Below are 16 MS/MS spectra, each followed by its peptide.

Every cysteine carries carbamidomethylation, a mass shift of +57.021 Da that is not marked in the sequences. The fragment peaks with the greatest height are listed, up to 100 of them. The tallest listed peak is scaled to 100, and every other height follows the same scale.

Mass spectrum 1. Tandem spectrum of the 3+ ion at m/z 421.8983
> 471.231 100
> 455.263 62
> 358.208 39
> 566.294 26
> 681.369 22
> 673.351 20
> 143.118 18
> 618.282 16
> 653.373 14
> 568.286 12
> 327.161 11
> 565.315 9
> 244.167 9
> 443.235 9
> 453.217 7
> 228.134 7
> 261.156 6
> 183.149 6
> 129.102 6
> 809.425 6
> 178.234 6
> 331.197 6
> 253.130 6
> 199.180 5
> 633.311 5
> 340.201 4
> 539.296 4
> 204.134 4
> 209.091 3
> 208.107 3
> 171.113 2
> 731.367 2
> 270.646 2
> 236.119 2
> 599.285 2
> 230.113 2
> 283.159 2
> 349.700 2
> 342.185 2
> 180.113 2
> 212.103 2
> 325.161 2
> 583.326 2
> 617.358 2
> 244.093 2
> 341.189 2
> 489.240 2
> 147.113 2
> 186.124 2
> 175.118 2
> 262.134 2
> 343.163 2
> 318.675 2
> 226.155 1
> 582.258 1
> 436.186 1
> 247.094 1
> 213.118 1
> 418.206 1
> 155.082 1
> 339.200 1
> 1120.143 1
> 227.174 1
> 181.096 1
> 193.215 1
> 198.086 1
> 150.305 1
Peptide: ERGQPLQPPGGK (confident, 99%)
Fragment annotation: 471.23 b4; 455.26 y5; 358.21 y4; 566.29 y6-NH3; 681.37 b6; 653.37 a6; 568.29 b5; 443.24 a4; 453.22 b4-H2O; 228.13 y5++; 261.16 y3; 129.10 y1-H2O; 809.43 b7; 340.20 y4-H2O; 204.13 y2; 236.12 b4++; 212.10 PGG internal; 325.16 b3-H2O; 583.33 y6; 341.19 b6++; 147.11 y1; 186.12 y2-H2O; 155.08 PG internal

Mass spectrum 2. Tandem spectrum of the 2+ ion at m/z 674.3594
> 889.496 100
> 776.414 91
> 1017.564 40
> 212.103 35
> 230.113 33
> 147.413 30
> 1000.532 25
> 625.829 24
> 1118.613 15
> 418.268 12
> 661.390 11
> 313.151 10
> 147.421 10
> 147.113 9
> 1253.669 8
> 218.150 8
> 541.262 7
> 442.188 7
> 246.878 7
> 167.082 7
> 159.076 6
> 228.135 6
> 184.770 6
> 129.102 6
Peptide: ASATQLDTAATVAK (confident, 99%)
Fragment annotation: 889.50 y9; 776.41 y8; 1017.56 y10; 212.10 b3-H2O; 230.11 b3; 1000.53 y10-NH3; 1118.61 y11; 418.27 y4; 661.39 y7; 313.15 b4-H2O; 147.11 y1; 218.15 y2; 442.19 b5-NH3; 159.08 b2; 129.10 y1-H2O

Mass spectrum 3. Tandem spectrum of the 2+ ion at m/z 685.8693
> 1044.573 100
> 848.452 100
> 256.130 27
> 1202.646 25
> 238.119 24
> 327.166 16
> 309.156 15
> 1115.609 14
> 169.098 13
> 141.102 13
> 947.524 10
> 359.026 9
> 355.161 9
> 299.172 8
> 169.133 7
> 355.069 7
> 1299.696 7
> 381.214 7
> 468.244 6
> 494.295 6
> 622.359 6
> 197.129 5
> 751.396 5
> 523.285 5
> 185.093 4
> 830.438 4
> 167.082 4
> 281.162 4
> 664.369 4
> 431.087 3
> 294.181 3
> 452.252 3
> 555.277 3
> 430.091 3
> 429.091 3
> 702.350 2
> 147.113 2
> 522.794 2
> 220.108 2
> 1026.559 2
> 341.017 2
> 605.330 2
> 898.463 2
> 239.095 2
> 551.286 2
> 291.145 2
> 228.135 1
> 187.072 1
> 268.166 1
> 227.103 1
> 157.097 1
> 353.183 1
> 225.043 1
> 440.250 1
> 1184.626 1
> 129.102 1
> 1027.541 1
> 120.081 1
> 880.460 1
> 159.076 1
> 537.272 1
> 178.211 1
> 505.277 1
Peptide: APSAPVPEQLSFK (confident, 99%)
Fragment annotation: 1044.57 y9; 848.45 y7; 256.13 b3; 1202.65 y11; 238.12 b3-H2O; 327.17 b4; 309.16 b4-H2O; 1115.61 y10; 169.10 b2; 141.10 a2; 947.52 y8; 355.16 PEQ internal; 299.17 a4; 169.13 PV-CO internal; 1299.70 y12; 381.21 y3; 468.24 PEQL internal; 494.30 y4; 622.36 y5; 197.13 PV internal; 751.40 y6; 523.29 b6; 185.09 PS internal; 830.44 y7-H2O; 167.08 PS-H2O internal; 664.37 PVPEQL internal; 294.18 y2; 452.25 PSAPV internal; 555.28 PEQLS internal; 702.35 PEQLSF internal; 147.11 y1; 522.79 y9++; 1026.56 y9-H2O; 605.33 y5-NH3; 551.29 PVPEQ internal; 228.14 a3; 268.17 APV internal; 227.10 PE internal; 157.10 PS-CO internal; 353.18 PSAP internal; 1184.63 y11-H2O; 129.10 y1-H2O; 1027.54 y9-NH3; 120.08 imm(F); 159.08 SA internal; 505.28 b6-H2O

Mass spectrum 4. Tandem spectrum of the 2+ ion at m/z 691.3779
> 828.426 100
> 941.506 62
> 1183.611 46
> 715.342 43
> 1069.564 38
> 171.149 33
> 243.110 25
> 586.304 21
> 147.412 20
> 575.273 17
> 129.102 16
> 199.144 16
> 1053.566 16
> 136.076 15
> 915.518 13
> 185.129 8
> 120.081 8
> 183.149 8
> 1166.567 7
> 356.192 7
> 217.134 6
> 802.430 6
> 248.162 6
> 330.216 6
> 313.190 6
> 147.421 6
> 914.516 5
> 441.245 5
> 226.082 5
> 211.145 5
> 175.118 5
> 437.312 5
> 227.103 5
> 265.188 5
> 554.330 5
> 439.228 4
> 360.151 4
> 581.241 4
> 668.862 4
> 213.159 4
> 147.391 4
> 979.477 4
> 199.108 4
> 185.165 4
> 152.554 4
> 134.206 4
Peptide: VVNQLLEFTYR (confident, 99%)
Fragment annotation: 828.43 y6; 941.51 y7; 1183.61 y9; 715.34 y5; 1069.56 y8; 171.15 a2; 243.11 NQ internal; 586.30 y4; 199.14 b2; 136.08 imm(Y); 120.08 imm(F); 1166.57 y9-NH3; 356.19 NQL internal; 313.19 b3; 441.25 b4; 175.12 y1; 554.33 b5; 439.23 y3

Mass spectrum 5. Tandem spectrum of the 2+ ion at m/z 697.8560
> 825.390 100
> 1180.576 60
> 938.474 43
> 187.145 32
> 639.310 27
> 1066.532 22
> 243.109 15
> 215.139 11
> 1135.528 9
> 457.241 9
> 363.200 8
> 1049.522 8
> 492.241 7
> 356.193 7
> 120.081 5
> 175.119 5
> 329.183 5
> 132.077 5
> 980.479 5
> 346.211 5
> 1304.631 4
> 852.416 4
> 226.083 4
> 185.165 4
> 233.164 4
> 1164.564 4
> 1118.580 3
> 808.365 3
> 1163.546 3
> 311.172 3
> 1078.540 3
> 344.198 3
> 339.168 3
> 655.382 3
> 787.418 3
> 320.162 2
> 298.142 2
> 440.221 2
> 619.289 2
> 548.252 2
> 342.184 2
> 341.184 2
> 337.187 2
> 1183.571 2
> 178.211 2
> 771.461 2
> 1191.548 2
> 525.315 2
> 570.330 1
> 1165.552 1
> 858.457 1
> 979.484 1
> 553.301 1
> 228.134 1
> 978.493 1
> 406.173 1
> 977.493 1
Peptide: TLNQIWFETSR (confident, 99%)
Fragment annotation: 825.39 y6; 1180.58 y9; 938.47 y7; 187.15 a2; 639.31 y5; 1066.53 y8; 243.11 NQ internal; 215.14 b2; 457.24 b4; 363.20 y3; 492.24 y4; 356.19 LNQ internal; 120.08 imm(F); 175.12 y1; 329.18 b3; 808.37 y6-NH3; 1163.55 y9-NH3; 311.17 b3-H2O; 320.16 y5++; 570.33 b5; 553.30 b5-NH3; 228.13 LN internal

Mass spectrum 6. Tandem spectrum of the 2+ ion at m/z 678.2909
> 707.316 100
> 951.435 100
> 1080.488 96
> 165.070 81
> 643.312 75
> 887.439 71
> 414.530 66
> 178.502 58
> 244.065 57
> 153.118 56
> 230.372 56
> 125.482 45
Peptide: M[+15.9949]QEMLEQM[+15.9949]QR (probable, 90%)
Fragment annotation: 707.32 y5; 951.44 y7; 1080.49 y8; 643.31 y5-CH4SO; 887.44 y7-CH4SO

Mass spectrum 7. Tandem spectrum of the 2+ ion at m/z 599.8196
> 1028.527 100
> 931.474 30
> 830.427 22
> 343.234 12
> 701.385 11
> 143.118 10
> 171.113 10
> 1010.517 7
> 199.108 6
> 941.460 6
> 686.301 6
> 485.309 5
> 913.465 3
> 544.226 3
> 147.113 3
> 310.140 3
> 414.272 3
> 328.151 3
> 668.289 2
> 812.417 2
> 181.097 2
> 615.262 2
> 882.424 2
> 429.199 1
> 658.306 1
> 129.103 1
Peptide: AVPTETDAAPVK (confident, 99%)
Fragment annotation: 1028.53 y10; 931.47 y9; 830.43 y8; 343.23 y3; 701.39 y7; 143.12 a2; 171.11 b2; 1010.52 y10-H2O; 199.11 PT internal; 485.31 y5; 913.47 y9-H2O; 544.23 PTETD internal; 147.11 y1; 310.14 PTE-H2O internal; 414.27 y4; 328.15 PTE internal; 812.42 y8-H2O; 181.10 PT-H2O internal; 615.26 PTETDA internal; 429.20 PTET internal; 129.10 y1-H2O

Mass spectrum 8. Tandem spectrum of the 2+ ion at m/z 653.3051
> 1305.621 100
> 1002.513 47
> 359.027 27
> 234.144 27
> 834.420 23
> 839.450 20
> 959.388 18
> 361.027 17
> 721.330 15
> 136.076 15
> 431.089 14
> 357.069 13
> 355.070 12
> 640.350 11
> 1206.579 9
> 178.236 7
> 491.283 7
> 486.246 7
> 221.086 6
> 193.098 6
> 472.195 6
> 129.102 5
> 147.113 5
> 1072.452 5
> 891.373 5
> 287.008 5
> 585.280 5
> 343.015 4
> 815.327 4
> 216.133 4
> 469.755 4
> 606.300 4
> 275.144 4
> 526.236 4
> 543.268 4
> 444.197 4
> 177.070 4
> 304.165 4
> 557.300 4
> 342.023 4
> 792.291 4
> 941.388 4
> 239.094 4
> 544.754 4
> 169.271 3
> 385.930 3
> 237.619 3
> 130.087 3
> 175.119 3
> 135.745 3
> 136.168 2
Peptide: GYNHIDDSGISK (confident, 99%)
Fragment annotation: 234.14 y2; 834.42 y8; 959.39 b9; 721.33 y7; 136.08 imm(Y); 491.28 y5; 486.25 y9++; 193.10 a2; 472.20 b4; 129.10 y1-H2O; 147.11 y1; 1072.45 b10; 585.28 b5; 815.33 b7; 216.13 y2-H2O; 606.30 y6; 543.27 y10++; 444.20 a4; 941.39 b9-H2O; 130.09 y1-NH3

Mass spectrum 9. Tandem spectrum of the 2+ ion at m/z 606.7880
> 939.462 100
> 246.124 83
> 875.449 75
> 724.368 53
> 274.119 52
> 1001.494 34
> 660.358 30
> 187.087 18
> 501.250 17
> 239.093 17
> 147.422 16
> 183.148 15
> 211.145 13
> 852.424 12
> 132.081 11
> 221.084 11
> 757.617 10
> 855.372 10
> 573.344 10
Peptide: SWSQSTIM[+15.9949]TR (probable, 90%)
Fragment annotation: 939.46 y8; 246.12 a2; 724.37 y6; 274.12 b2; 852.42 y7

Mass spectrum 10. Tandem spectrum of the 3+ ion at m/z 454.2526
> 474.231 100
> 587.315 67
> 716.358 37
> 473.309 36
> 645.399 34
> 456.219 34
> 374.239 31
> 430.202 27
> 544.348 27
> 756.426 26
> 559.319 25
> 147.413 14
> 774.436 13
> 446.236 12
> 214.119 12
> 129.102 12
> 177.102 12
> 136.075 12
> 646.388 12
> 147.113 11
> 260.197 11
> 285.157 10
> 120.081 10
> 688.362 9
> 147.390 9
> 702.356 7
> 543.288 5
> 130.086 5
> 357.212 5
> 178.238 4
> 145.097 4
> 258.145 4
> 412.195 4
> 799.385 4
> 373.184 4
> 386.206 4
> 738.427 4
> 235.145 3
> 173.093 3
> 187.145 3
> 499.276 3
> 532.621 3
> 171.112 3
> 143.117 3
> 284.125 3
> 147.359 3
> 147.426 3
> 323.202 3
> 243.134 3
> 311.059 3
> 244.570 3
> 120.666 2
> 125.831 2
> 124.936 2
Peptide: RDTTLETAVNIK (confident, 99%)
Fragment annotation: 474.23 b4; 587.32 b5; 716.36 b6; 473.31 y4; 645.40 y6; 456.22 b4-H2O; 374.24 y3; 544.35 y5; 756.43 y7-H2O; 559.32 a5; 774.44 y7; 446.24 a4; 214.12 VN internal; 129.10 y1-H2O; 147.11 y1; 260.20 y2; 285.16 b5-H2O++; 688.36 a6; 130.09 y1-NH3; 357.21 y3-NH3; 145.10 TA-CO internal; 373.18 b3; 386.21 TAVN internal; 173.09 TA internal; 171.11 AV internal; 143.12 AV-CO internal; 323.20 y6++; 243.13 LE internal

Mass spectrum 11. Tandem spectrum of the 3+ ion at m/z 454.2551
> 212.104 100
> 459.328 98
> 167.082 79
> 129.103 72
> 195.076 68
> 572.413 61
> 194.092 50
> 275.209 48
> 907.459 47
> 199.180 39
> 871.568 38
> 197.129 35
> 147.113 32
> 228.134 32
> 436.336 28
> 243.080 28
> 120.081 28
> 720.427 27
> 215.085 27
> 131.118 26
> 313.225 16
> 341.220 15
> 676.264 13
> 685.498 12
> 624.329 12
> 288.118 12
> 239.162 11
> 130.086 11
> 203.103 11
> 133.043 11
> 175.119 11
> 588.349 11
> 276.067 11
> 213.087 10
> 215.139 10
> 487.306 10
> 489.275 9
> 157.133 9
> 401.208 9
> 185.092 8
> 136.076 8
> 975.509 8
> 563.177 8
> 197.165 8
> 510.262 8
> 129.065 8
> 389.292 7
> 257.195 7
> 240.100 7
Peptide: LCDTGELIAIKK (confident, 99%)
Fragment annotation: 459.33 y4; 129.10 y1-H2O; 572.41 y5; 275.21 y2; 871.57 y8; 147.11 y1; 313.23 AIK internal; 676.26 b6; 685.50 y6; 624.33 y11++; 288.12 TGE internal; 130.09 y1-NH3; 133.04 imm(C(cam)); 257.20 y2-H2O

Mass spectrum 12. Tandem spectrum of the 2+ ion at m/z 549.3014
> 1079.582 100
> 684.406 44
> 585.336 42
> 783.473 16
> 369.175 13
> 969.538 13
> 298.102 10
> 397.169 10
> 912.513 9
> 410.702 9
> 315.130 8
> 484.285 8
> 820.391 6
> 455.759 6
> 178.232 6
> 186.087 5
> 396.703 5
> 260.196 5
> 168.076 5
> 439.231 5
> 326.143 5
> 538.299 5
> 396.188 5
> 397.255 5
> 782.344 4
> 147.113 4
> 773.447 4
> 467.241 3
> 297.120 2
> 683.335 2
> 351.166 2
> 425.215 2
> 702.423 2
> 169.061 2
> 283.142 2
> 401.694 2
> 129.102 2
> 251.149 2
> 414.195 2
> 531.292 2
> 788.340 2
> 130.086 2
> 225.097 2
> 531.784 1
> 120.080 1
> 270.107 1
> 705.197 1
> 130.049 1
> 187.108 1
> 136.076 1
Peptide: QGEVVTSHLK (confident, 99%)
Fragment annotation: 684.41 y6; 585.34 y5; 783.47 y7; 969.54 y9; 298.10 b3-NH3; 397.17 b4-NH3; 912.51 y8; 410.70 b8-H2O++; 315.13 b3; 484.29 y4; 820.39 b8-H2O; 186.09 b2; 260.20 y2; 168.08 b2-H2O; 439.23 TSHL internal; 326.14 TSH internal; 396.19 b4-H2O; 397.26 y3; 147.11 y1; 467.24 b9-H2O++; 297.12 b3-H2O; 683.34 b7-H2O; 425.22 VTSH internal; 169.06 b2-NH3; 129.10 y1-H2O; 251.15 HL internal; 414.20 b4; 130.09 y1-NH3; 225.10 SH internal

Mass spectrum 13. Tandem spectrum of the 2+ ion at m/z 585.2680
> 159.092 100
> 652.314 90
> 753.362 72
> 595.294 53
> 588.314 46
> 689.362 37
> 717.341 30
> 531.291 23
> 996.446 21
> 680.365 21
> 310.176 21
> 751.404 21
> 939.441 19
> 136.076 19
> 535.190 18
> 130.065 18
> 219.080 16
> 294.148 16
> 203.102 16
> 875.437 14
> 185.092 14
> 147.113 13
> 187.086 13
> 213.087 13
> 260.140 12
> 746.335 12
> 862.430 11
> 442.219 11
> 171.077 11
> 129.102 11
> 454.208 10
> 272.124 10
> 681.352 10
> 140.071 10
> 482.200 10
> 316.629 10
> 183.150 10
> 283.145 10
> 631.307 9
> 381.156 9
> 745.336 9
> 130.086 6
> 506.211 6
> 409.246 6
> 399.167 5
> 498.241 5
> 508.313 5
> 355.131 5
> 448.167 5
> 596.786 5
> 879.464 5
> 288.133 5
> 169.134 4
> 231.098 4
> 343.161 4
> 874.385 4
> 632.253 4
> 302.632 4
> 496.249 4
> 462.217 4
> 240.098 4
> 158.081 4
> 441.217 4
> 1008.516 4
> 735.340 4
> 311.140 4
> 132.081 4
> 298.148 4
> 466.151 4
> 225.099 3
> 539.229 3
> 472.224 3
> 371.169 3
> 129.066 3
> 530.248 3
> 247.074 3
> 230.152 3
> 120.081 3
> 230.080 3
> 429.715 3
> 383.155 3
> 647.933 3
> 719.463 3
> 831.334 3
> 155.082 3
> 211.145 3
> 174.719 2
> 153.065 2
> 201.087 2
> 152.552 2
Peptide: ETWTGPGFM[+15.9949]K (confident, 99%)
Fragment annotation: 159.09 imm(W); 652.31 y6; 753.36 y7; 595.29 y5; 588.31 y6-CH4SO; 689.36 y7-CH4SO; 531.29 y5-CH4SO; 939.44 y8; 294.15 y2; 203.10 a2; 147.11 y1; 213.09 b2-H2O; 129.10 y1-H2O; 130.09 y1-NH3; 399.17 b3-H2O; 498.24 y4; 231.10 b2; 441.22 y3; 298.15 y5++; 230.15 y2-CH4SO; 120.08 imm(F)

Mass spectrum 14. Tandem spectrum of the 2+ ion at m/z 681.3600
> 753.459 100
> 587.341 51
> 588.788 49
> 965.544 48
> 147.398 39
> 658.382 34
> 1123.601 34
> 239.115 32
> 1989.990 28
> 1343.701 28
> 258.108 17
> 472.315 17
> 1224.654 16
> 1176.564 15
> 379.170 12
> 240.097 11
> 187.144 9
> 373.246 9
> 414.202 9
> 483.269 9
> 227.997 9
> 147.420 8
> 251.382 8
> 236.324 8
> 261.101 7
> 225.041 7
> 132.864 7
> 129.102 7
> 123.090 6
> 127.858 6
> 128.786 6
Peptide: HTSAPDPVPATIR (probable, 90%)
Fragment annotation: 753.46 y7; 965.54 y9; 1123.60 y11; 239.12 b2; 1224.65 y12; 379.17 b4-H2O; 483.27 y9++

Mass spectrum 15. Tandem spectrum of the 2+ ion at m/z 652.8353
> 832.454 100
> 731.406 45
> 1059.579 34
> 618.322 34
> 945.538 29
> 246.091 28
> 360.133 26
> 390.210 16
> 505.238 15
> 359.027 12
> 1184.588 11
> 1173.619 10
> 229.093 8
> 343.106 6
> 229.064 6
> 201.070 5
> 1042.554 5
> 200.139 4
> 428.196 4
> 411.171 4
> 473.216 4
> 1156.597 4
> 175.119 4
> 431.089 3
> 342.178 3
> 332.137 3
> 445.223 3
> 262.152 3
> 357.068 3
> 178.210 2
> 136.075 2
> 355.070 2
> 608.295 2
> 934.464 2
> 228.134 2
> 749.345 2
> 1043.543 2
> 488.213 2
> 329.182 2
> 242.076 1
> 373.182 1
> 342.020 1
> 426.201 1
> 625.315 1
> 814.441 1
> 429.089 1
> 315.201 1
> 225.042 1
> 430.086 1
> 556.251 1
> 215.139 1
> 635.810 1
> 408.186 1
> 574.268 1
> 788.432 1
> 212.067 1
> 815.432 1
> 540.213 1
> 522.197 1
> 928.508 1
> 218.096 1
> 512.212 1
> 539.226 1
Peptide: MNNLTLLDQSR (confident, 99%)
Fragment annotation: 832.45 y7; 731.41 y6; 1059.58 y9; 618.32 y5; 945.54 y8; 246.09 b2; 360.13 b3; 390.21 y3; 505.24 y4; 1173.62 y10; 229.09 NN internal; 343.11 b3-NH3; 229.06 b2-NH3; 1042.55 y9-NH3; 200.14 NL-CO internal; 473.22 b4; 1156.60 y10-NH3; 175.12 y1; 342.18 NNL internal; 332.14 a3; 445.22 a4; 262.15 y2; 228.13 NL internal; 488.21 y4-NH3; 329.18 NLT internal; 373.18 y3-NH3; 814.44 y7-H2O; 556.25 b5-H2O; 215.14 LT internal; 574.27 b5; 815.43 y7-NH3; 928.51 y8-NH3; 218.10 a2

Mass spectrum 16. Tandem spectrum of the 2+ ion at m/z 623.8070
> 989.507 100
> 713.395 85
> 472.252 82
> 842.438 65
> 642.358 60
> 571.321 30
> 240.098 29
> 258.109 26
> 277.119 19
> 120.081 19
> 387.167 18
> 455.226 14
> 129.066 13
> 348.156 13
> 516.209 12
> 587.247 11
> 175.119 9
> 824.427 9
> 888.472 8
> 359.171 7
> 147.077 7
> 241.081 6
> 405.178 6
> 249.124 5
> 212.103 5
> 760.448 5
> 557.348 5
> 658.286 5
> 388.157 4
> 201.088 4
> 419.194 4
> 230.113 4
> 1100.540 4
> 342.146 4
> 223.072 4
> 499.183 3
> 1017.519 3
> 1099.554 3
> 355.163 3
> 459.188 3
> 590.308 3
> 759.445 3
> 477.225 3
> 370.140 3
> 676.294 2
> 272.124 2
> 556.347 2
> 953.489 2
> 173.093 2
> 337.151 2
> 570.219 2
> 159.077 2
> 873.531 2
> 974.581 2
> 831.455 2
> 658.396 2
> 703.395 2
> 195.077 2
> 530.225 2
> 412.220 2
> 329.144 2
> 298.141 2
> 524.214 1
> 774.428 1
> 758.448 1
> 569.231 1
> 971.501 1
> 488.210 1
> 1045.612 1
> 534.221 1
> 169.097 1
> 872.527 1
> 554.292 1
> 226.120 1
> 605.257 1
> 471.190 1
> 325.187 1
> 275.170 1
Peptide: EQFEAAVPAER (confident, 99%)
Fragment annotation: 989.51 y9; 713.40 y7; 472.25 y4; 842.44 y8; 642.36 y6; 571.32 y5; 240.10 b2-H2O; 258.11 b2; 277.12 FE internal; 120.08 imm(F); 387.17 b3-H2O; 455.23 y4-NH3; 348.16 FEA internal; 516.21 b4-H2O; 587.25 b5-H2O; 175.12 y1; 824.43 y8-H2O; 241.08 b2-NH3; 405.18 b3; 249.12 FE-CO internal; 658.29 b6-H2O; 201.09 EA internal; 419.19 FEAA internal; 230.11 a2; 1100.54 y10-NH3; 1099.55 y10-H2O; 676.29 b6; 272.12 EAA internal; 173.09 EA-CO internal; 298.14 PAE internal; 971.50 y9-H2O; 534.22 b4; 169.10 PA internal; 554.29 y5-NH3; 605.26 b5

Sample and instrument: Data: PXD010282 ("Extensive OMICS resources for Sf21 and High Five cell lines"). Species listed for the study: Spodoptera frugiperda and Trichoplusia ni. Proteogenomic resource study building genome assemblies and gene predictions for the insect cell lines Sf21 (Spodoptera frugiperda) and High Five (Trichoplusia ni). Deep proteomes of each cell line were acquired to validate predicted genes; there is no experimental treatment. The proteins were cleaved with trypsin. Charge deconvolution was applied to those fragments whose charge was readable.